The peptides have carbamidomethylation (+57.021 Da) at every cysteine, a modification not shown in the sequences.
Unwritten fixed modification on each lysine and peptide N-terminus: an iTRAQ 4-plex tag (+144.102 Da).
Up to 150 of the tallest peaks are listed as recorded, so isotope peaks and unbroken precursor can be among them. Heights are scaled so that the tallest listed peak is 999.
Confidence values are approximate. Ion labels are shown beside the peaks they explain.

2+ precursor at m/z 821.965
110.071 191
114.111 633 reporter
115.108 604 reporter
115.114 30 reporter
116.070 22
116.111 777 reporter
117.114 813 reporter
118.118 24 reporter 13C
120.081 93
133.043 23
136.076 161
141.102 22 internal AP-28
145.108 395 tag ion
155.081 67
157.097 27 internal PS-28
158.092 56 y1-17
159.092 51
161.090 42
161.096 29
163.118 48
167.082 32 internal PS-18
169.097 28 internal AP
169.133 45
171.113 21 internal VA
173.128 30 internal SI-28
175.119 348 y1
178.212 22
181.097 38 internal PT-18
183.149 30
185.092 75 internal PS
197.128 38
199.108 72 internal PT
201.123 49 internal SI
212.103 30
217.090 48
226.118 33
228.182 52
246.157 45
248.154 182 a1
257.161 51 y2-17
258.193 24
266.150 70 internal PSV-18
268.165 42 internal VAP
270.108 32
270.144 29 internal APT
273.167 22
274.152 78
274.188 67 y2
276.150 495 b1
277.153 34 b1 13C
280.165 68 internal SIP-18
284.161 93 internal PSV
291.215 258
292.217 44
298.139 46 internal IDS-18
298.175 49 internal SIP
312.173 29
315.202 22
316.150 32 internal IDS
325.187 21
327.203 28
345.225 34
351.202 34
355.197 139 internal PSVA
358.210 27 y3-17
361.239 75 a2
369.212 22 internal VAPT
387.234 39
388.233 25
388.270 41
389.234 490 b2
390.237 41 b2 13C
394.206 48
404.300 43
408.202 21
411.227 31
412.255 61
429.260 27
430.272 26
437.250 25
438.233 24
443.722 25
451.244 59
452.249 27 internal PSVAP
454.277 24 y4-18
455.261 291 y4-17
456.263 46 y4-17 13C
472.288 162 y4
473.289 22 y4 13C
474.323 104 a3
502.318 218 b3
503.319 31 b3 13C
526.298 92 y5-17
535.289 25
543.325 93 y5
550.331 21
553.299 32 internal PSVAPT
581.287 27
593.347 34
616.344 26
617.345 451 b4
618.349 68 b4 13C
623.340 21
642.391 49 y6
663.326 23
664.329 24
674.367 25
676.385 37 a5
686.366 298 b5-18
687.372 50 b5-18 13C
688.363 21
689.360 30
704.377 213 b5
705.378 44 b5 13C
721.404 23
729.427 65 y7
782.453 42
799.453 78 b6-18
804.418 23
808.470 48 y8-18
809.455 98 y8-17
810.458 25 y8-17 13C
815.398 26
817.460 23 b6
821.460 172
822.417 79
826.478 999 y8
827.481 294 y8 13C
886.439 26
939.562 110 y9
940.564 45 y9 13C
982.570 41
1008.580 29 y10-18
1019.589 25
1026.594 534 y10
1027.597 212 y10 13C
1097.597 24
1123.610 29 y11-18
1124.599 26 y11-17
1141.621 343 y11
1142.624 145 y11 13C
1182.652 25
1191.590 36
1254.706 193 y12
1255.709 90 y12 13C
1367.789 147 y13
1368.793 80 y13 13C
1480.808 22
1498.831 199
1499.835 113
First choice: MLIDSIPSVAPTVR, 99%
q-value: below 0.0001; Protein match: Predicted gene 1096 (Gm1096, A0ABA7IXB7); Position in protein: 122-135; Measured neutral mass: 1641.915 Da; Order not fixed by the main ion series: P11-T12

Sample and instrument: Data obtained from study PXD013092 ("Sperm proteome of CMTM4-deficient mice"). Derived from Mus musculus. Recorded for this sample: material: sperm; itraq mix: Cmtm4 knockout and wild type. Enzyme: trypsin. For these measurements the instrument was Q Exactive.